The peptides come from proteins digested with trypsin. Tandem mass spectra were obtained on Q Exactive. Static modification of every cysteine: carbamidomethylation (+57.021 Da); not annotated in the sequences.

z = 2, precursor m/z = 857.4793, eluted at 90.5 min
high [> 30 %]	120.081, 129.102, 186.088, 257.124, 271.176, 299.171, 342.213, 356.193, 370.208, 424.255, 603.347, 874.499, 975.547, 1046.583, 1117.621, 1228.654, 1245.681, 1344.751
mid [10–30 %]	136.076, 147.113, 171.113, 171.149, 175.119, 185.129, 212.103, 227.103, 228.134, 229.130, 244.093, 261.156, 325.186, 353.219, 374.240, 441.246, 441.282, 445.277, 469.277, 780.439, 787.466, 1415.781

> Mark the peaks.
- y1, 147.113
- y2, 261.156
- y3, 374.240
- y4, 445.277
- y6, 603.347
- y8, 787.466
- y9, 874.499
- y10, 975.547
- y11, 1046.583
- y12, 1117.621
- y13, 1245.681
- y14, 1344.751
- y15, 1415.781
- b3, 186.088
- b4, 299.171
- b5, 370.208
- b6, 469.277
- y1-18, 129.102
- y13-17, 1228.654
- a4, 271.176
- a5, 342.213
- a6, 441.282
- int(AV), 171.113
- int(AI), 185.129
- int(VQ), 228.134

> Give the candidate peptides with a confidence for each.
* GGAIAVQAATSALSAALNK (prob. 99%)